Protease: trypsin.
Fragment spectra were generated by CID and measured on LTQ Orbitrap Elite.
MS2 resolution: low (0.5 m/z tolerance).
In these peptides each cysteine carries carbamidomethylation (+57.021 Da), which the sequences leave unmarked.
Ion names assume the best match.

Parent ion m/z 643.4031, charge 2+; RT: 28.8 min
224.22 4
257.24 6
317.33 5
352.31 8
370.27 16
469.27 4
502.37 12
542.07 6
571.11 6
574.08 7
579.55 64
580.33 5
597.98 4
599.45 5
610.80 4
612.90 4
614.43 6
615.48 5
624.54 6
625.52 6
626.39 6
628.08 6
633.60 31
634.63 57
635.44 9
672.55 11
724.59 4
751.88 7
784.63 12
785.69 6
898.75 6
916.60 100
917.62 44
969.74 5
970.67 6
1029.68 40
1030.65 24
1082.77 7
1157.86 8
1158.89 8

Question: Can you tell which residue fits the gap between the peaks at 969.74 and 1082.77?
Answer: Between the peaks lies a gap of 113.03, matching leucine or isoleucine (L/I), for which the residue mass is 113.08.

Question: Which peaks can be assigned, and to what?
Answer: 317.33 -> y3 +IGK, 502.37 -> y5 +GQ, 672.55 -> y7 +GI, 916.60 -> y9 +PF, 1029.68 -> y10 +L, 1157.86 -> y11 +K, 579.55 -> y11 2+, 257.24 -> b2 +KK, 370.27 -> b3 +L, 614.43 -> b5 +PF, 784.63 -> b7 +GI, 969.74 -> b9 +GQ, 1082.77 -> b10 +I, 352.31 -> b3-H2O, 634.63 -> precursor-H2O 2+, 785.69 -> b7 13C, 917.62 -> y9 13C, 1030.65 -> y10 13C

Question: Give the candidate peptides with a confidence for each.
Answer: KKLPFGIGQIGK - confident, 99%

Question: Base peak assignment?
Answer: The ion y9 accounts for m/z 916.60: the last 9 residues (PFGIGQIGK), charge 1+.

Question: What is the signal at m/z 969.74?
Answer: Ion b9 is the peak at m/z 969.74: the first 9 residues (KKLPFGIGQ), charge 1+.

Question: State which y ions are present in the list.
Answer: y3, y5, y7, y9, y10 and y11.

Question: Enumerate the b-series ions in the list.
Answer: b2, b3, b5, b7, b9 and b10.